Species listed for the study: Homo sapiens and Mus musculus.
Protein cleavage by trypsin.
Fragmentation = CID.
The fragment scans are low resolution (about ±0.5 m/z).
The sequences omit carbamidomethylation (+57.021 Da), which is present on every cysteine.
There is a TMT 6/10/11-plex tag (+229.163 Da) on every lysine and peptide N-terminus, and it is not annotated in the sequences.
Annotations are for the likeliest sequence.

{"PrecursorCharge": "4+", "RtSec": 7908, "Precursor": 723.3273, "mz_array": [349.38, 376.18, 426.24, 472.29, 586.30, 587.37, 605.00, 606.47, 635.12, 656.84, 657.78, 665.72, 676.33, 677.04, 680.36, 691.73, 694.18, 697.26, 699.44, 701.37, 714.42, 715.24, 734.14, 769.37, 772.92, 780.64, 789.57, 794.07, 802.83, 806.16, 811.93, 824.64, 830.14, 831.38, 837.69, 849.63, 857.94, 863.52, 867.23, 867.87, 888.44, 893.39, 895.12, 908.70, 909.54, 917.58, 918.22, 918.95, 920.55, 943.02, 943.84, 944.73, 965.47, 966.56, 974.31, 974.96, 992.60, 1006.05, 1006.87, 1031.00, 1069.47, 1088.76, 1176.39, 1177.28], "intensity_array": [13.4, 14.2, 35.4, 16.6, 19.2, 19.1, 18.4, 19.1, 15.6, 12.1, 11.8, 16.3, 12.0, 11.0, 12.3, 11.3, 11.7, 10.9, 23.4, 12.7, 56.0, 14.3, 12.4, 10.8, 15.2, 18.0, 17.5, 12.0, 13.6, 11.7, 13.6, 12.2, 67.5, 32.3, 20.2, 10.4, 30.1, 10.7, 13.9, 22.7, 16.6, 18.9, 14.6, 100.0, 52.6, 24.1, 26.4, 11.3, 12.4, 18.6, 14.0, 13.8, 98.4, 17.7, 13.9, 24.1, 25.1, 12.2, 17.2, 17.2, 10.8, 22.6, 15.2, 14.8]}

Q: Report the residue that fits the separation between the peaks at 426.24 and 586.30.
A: Here the gap is 160.06, a match for cysteine (C) with carbamidomethylation with its residue mass of 160.03.

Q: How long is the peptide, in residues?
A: The peptide is 22 residues long.

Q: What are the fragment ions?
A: 426.24 is y4 | 586.30 is y5 | 830.14 is y7 | 789.57 is y13++ | 857.94 is y14++ | 893.39 is y15++ | 734.14 is b4 | 1176.39 is b8 | 802.83 is b11++ | 867.23 is b12++ | 918.22 is b13++ | 1031.00 is b15++ | 1088.76 is b16++ | 965.47 is b14-H2O++ | 472.29 is y8++ or b2-H2O | 974.31 is b6-H2O or b14++

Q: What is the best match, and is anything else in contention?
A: {"MEDEEELAHQYETIIDECGHGR": 0.99}

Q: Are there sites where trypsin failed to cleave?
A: No missed cleavages.

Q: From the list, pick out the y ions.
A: y4, y5, y7, y13, y14 and y15.

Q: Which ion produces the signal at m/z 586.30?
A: The ion y5 gives the peak at m/z 586.30; it corresponds to the last 5 residues (CGHGR), charge 1+.

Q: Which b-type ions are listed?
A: b4, b8, b11, b12, b13, b15 and b16.